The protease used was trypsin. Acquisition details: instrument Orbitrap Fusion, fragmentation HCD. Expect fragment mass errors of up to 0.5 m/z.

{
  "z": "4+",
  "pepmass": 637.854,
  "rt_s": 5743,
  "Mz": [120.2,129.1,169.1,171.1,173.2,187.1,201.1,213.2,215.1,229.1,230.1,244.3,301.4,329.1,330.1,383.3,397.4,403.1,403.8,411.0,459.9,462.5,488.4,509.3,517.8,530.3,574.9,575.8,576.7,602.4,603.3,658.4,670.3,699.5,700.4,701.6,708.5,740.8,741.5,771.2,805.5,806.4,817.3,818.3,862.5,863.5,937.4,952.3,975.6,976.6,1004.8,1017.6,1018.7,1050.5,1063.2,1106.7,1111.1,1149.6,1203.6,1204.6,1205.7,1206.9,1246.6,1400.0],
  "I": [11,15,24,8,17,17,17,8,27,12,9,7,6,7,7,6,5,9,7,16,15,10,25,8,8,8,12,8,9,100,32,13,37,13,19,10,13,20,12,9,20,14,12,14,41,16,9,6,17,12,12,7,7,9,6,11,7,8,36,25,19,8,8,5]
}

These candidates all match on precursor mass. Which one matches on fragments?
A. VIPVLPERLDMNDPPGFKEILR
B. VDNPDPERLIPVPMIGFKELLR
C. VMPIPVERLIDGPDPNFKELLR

Answer: B, VDNPDPERLIPVPMIGFKELLR. b and y ions that find a matching peak: 12 for A, 26 for B and 12 for C.

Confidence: secure
Peak annotations: 201.1 y3 2+, 530.3 y4, 658.4 y5, 805.5 y6, 862.5 y7, 975.6 y8, 488.4 y8 2+, 1106.7 y9, 1203.6 y10, 602.4 y10 2+, 700.4 y12 2+, 1004.8 y17 2+, 670.3 y17 3+, 708.5 y18 3+, 1111.1 y19 2+, 740.8 y19 3+, 817.3 y21 3+, 215.1 b2, 329.1 b3, 462.5 b8 2+, 1149.6 b10, 1246.6 b11, 383.3 y3-H2O, 187.1 a2, 863.5 y7 13C, 976.6 y8 13C, 1204.6 y10 13C